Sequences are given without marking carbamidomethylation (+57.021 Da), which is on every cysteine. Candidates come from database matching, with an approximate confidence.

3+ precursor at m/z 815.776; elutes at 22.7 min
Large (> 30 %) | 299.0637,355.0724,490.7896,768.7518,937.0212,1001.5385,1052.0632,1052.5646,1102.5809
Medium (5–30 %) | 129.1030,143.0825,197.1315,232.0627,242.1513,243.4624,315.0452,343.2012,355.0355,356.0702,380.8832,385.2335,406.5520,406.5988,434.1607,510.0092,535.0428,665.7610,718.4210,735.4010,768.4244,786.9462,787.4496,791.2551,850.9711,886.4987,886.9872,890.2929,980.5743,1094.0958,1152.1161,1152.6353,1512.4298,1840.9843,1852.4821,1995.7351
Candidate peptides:
#1 AAVTTETAQHAQGAKPQVQPQKR (fairly confident, 90%)
Mods: none | Cleavages seen: 10 of 22 | Source protein: Ferrochelatase, mitochondrial (FECH, P22830) | Species: Homo sapiens
Marked peaks: b2 at 143.0825, b3 at 242.1513, b4 at 343.2012, y8^2 at 490.7896, y13^2 at 718.4210, y14^2 at 786.9462, y14^2 13C at 787.4496, y15^2 at 850.9711, y16^2 at 886.4987, y17^2 at 937.0212, y8 at 980.5743, y18^2 at 1001.5385, y19^2 at 1052.0632, y19^2 13C at 1052.5646, y20^2 at 1102.5809, y21^2 at 1152.1161

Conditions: The material is from Homo sapiens. The technique used to fragment the peptides was HCD.